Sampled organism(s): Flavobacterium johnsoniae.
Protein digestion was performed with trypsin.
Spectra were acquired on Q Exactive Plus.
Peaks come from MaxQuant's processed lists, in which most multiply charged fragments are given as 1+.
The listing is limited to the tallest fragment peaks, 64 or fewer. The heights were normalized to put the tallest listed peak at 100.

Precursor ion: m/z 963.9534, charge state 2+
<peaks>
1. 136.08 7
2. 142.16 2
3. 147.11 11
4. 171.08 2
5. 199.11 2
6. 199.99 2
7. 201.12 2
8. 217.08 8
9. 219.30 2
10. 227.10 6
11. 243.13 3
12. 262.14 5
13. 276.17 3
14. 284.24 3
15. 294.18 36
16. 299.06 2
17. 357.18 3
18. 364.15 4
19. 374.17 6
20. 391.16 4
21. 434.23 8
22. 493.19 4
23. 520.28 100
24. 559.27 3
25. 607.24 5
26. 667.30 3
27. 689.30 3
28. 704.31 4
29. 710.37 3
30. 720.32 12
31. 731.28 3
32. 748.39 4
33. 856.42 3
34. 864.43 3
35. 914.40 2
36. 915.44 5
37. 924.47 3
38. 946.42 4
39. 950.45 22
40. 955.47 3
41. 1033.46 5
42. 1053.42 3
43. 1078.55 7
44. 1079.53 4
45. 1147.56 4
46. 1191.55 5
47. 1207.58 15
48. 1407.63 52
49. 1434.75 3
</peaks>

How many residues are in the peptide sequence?
It has 16 residues.

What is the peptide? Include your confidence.
#1 TDFENLEKSDLDPEFK (confidence 0.99)

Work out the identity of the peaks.
147.11: y(1); 199.11: int. PE-CO; 217.08: b(2); 227.10: int. PE; 243.13: int. LE; 276.17: y(2)-H2O; 294.18: y(2); 357.18: int. ENL; 364.15: b(3); 374.17: int. PEF; 391.16: int. FEN; 493.19: b(4); 520.28: y(4); 607.24: b(5); 704.31: b(12)++; 720.32: b(6); 748.39: y(6); 950.45: y(8); 1078.55: y(9); 1207.58: y(10); 1407.63: b(12)

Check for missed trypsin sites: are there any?
1, namely after K8.

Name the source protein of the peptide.
Thiol-disulfide isomerase or thioredoxin (SAMN05444388_101701, A0A1M5H5D7), residues 147 to 162.

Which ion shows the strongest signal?
Assignment for m/z 520.28: y(4), i.e. the last 4 residues (PEFK), charge 1+.